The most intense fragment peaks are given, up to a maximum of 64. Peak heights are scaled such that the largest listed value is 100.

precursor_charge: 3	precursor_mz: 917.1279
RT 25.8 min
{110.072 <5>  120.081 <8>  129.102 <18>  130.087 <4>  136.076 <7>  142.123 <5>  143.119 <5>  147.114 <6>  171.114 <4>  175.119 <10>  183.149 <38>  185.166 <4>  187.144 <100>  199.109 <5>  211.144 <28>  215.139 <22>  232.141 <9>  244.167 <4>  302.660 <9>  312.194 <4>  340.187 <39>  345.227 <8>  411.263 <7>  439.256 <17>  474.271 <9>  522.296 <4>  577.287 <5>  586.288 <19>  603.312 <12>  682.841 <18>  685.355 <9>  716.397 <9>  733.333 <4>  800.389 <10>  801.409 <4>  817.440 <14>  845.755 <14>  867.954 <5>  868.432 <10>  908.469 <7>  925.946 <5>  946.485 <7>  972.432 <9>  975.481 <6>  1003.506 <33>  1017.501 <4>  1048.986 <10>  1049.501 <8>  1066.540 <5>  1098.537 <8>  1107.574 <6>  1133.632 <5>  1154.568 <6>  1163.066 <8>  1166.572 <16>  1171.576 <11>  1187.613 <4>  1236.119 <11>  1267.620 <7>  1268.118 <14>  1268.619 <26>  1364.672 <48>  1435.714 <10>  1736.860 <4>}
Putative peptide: TIPLEVM[+15.9949]VDGDKAPTYGETLEELGR
Confidence: very strong
Formula: C119H193N29O43S
Precursor error: +3.3 ppm
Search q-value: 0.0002
Organism: Brachypodium distachyon
Neutral mass: 2748.362 Da
Interpreted peaks: y1 = 175.12; y2 = 232.14; y3 = 345.23; y4 = 474.27; y5 = 603.31; y6 = 716.40; y7 = 817.44; y8 = 946.49; y9 = 1003.51; y10 = 1166.57; y11 = 1267.62; y12 = 1364.67; y12++ = 682.84; y13 = 1435.71; y16++ = 868.43; y17++ = 925.95; y18++ = 975.48; y19++ = 1048.99; y20++ = 1098.54; y21++ = 1163.07; y23++ = 1268.12; y23+++ = 845.76; b2 = 215.14; b3 = 312.19; b19++ = 1017.50; y5-NH3 = 586.29; y20-CH4SO++ = 1066.54; y23-CH4SO++ = 1236.12; a2 = 187.14; internal-LG-CO = 143.12; internal-LG = 171.11; internal-IP-CO = 183.15; internal-PT = 199.11; internal-IP = 211.14; internal-PLE = 340.19; internal-PLEV = 439.26; immonium Y = 136.08; y23++ isotope = 1268.62

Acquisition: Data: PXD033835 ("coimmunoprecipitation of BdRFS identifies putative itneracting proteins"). The sample was prepared from Brachypodium distachyon. Enzyme: trypsin. Spectra were acquired by HCD fragmentation; the instrument was Q Exactive HF.